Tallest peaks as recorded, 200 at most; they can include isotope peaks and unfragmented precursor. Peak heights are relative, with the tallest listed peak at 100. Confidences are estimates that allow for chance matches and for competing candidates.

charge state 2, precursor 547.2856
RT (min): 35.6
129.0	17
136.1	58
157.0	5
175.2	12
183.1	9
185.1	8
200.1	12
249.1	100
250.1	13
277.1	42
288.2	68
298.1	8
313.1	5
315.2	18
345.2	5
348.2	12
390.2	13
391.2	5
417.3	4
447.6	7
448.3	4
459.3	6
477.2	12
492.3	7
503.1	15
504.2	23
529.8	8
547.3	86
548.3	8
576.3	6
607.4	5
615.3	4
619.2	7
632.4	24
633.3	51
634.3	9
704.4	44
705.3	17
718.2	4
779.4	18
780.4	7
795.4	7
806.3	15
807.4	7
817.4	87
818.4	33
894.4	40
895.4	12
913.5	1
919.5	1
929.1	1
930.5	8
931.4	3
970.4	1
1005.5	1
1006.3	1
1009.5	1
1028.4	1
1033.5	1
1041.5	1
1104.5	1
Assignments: 175.2 -> y1 +R, 417.3 -> y3 +NQ, 633.3 -> y5 +SE, 704.4 -> y6 +A, 817.4 -> y7 +L, 930.5 -> y8 +L, 277.1 -> b2 +YL, 390.2 -> b3 +L, 919.5 -> b8, 615.3 -> y5-H2O, 249.1 -> a2, 634.3 -> y5 M+1, 705.3 -> y6 M+1, 818.4 -> y7 M+1, 931.4 -> y8 M+1
Peptide candidates:
1. YLLASENQR [highly likely, 90%]
2. IYAENNTLR [less likely, 5%]
Formula: C47H76N14O16 | Monoisotopic mass: 1092.5564 Da | Error: +0.3 ppm | Precursor neutral mass: 1092.557 Da | Residues the ladder does not order: S5-E6, N7-Q8

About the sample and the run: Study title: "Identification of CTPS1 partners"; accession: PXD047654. The specimen is from Homo sapiens. The study asks which proteins associate with the CTP synthetase CTPS1. GFP-tagged CTPS1 or GFP alone was stably expressed in CTPS1-knockout HEK293T cells and pulled down with anti-GFP beads for interactor identification by LC-MS/MS, with four independent samples per bait. The sample: strain: HEK293T; material: cells; extract: GFP-Trap immunoprecipitate, on-bead tryptic digest. Digestion: trypsin. Setup: Orbitrap Fusion, HCD. Fragment tolerance: 0.5 m/z.